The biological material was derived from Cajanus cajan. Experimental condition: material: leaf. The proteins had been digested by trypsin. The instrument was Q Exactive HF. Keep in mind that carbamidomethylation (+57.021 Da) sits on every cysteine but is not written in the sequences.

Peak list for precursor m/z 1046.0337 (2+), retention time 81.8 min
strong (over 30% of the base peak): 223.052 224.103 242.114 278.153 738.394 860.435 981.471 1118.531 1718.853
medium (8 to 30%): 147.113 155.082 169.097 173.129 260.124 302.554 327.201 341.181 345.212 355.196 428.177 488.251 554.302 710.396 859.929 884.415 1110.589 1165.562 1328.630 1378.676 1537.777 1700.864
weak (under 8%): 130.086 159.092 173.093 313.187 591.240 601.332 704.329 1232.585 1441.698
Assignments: y(1) 147.113, y(2) 278.153, y(4) 554.302, y(8) 884.415, y(9) 981.471, y(10) 1118.531, y(12) 1378.676, y(16) 1718.853, y(16)^2 859.929, b(2) 173.093, b(3) 260.124, b(11) 1110.589, b(16) 1537.777, y(1)-NH3 130.086, y(16)-H2O 1700.864, b(2)-H2O 155.082, b(3)-H2O 242.114, b(4)-H2O 355.196, PSGV internal 341.181, PSGAD internal 428.177, PSGVF internal 488.251, PSGADY internal 591.240, PSGVFI internal 601.332
Assignment: ATSLPSGVFIHPSGADYIMK
Chance of being right: 0.99
Mods: none
Precursor error: +1.0 ppm
Matched intensity: 61%
Organism: Cajanus cajan
Order not shown by the fragments: A1-T2, P5-V8, F9-I10, S13-D16, Y17-I18